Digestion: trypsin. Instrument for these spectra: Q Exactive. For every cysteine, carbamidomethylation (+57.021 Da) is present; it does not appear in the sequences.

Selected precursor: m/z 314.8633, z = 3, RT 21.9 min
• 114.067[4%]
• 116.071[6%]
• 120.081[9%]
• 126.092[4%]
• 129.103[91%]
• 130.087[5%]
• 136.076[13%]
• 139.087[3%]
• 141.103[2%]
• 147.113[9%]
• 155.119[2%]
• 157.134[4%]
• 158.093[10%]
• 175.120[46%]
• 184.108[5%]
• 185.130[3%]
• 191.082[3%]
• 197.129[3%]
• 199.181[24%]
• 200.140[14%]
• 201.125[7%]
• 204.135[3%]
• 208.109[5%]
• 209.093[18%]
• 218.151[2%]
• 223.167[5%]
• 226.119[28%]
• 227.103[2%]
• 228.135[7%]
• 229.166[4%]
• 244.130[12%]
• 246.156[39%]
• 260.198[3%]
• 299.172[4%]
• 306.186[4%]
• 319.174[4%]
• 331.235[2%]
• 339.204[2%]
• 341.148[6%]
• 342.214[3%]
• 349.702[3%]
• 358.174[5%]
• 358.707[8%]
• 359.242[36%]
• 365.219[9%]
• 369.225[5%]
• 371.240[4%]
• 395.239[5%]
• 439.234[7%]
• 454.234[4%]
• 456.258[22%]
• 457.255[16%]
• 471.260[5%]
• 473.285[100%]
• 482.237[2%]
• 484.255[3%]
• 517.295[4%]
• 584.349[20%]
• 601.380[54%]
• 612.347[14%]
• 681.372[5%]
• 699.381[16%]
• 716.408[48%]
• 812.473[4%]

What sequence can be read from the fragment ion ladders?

Precursor m/z = 314.8633, charge = 3+, neutral mass = 941.568 Da.

y series, C-terminal end first, starting from the mass of water plus a proton (19.018):
y1 175.120: +156.102 = R
y2 246.156: +71.036 = A
y3 359.242: +113.086 = L/I
y4 473.285: +114.043 = N
y5 601.380: +128.095 = K
y6 716.408: +115.028 = D
Taking the last y ion from MH+ leaves 226.17 = possibly L/I + L/I

Sequence with mass gaps: [226.17 Da]DKNLAR. Read L as L or I.

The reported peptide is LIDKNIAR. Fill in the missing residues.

LI weighs 226.168, for the gap of 226.17.
Its calculated mass is 941.566 Da, and the precursor gives 941.568.

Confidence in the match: probable
Fragment assignments: 157.134 -> int. IA-CO, 158.093 -> y1-NH3, 175.120 -> y1, 185.130 -> int. IA, 199.181 -> a2, 200.140 -> int. NI-CO, 228.135 -> int. NI, 244.130 -> int. DK, 246.156 -> y2, 299.172 -> int. NIA, 342.214 -> y3-NH3, 349.702 -> y6-H2O^2, 358.174 -> int. DKN, 358.707 -> y6^2, 359.242 -> y3, 456.258 -> y4-NH3, 471.260 -> int. IDKN, 473.285 -> y4, 601.380 -> y5, 699.381 -> y6-NH3, 716.408 -> y6, 812.473 -> y7-NH3